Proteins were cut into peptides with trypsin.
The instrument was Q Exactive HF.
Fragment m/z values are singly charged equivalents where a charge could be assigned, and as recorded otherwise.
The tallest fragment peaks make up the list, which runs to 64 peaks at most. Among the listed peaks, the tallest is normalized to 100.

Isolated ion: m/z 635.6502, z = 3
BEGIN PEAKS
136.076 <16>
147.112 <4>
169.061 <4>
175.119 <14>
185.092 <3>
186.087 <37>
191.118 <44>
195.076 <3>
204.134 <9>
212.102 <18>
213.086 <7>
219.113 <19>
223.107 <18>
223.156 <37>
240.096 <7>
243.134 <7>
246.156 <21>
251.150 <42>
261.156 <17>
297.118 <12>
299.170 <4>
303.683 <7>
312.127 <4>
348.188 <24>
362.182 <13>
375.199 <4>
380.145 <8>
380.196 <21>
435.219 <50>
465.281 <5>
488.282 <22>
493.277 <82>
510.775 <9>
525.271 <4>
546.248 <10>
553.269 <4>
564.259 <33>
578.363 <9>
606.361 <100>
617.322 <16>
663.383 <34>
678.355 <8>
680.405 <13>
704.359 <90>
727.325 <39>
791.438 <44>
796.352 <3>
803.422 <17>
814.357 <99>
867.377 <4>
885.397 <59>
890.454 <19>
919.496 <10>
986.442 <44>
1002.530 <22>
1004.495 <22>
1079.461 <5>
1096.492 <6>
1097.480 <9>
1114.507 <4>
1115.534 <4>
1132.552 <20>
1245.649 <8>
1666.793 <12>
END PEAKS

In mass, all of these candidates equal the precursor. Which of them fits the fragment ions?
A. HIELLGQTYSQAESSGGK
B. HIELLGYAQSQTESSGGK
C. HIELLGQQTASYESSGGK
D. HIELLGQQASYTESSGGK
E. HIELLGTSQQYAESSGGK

C, peptide HIELLGQQTASYESSGGK.

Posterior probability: 99%
Fragment matches:
Imm-Y 136.076
y(1) 147.112
int(GQ) 186.087
y(2) 204.134
a(2) 223.156
int(IE) 243.134
b(2) 251.150
y(3) 261.156
int(LGQ) 299.170
b(5)^2 303.683
y(4) 348.188
b(3)-H2O 362.182
int(SYE) 380.145
b(3) 380.196
y(5) 435.219
a(4) 465.281
b(4) 493.277
b(9)^2 510.775
y(6)-H2O 546.248
y(6) 564.259
a(5) 578.363
b(5) 606.361
b(6) 663.383
y(7) 727.325
b(7) 791.438
y(8)-H2O 796.352
y(8) 814.357
y(9)-H2O 867.377
y(9) 885.397
b(8) 919.496
y(10) 986.442
b(9)-H2O 1002.530
y(11)-H2O 1096.492
y(11)-NH3 1097.480
y(11) 1114.507